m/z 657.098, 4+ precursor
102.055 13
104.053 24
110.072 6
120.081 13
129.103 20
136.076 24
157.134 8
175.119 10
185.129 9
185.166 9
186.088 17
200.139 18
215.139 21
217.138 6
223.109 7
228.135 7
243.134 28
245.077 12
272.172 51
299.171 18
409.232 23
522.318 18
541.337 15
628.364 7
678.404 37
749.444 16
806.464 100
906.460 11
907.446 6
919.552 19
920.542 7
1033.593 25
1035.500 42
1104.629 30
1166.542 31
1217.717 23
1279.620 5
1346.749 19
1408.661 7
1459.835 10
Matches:
#1 KLEGISYDEMLELANLGAGVLHPR 99%
Calculated mass: 2624.3632 Da; Share of listed intensity explained: 91%; Bond coverage: 17 of 23; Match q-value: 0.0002; Species: Bacillus subtilis; Precursor neutral mass: 2624.363 Da; Stretches of unproven order: K1-I5, Y7-D8, G19-V20
Assignments: 102.055 is immonium E; 104.053 is immonium M; 110.072 is immonium H; 136.076 is immonium Y; 157.134 is internal LA-CO; 175.119 is y1+; 185.129 is internal LA; 186.088 is internal AN; 200.139 is internal NL-CO; 215.139 is internal LE-CO; 228.135 is internal NL; 243.134 is internal LE; 245.077 is internal DE; 272.172 is y2+; 299.171 is internal LAN; 409.232 is y3+; 522.318 is y4+; 541.337 is b5+; 628.364 is b6+; 678.404 is y6+; 749.444 is y7+; 806.464 is y8+; 906.460 is b8+; 919.552 is y9+; 1033.593 is y10+; 1035.500 is b9+; 1104.629 is y11+; 1166.542 is b10+; 1217.717 is y12+; 1279.620 is b11+; 1346.749 is y13+; 1408.661 is b12+; 1459.835 is y14+

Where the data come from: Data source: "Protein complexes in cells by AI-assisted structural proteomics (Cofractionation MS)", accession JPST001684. The origin of the sample is Bacillus subtilis subsp. subtilis str. 168. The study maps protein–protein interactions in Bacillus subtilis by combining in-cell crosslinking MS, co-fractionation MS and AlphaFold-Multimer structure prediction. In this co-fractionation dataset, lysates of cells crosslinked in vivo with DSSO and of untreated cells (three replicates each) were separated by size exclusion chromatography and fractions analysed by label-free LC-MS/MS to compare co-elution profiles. The sample: strain: 168. Proteins were subjected to digestion with trypsin. Instrument = Q Exactive.